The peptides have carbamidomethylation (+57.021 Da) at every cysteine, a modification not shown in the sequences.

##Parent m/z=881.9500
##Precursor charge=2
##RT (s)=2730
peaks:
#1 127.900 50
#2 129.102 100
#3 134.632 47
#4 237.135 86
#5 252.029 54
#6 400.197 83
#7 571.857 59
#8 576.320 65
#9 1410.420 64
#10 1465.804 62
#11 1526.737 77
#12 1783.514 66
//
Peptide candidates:
* VHYYVFTDQPAAVPR - 0.60
Identified fragments:
b2	237.135
b3	400.197
y13	1526.737

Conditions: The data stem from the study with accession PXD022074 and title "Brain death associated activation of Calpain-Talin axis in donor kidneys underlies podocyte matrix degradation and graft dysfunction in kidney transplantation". Taxonomy: Homo sapiens. The study asks whether proteolytic degradation of podocyte cytoskeletal proteins in kidneys donated after brain death relates to post-transplant graft dysfunction. Pooled donor kidney biopsies from suboptimal and good outcome groups were separated by SDS-PAGE, and gel lanes were cut into slices for protein topography and migration analysis (PROTOMAP). Each pool was run in two aliquot lanes. Conditions of this sample: run type: fraction series; material: kidney cortex biopsy, pooled; fraction: gel slice 15. The proteins underwent trypsin digestion. Spectra from Q Exactive HF.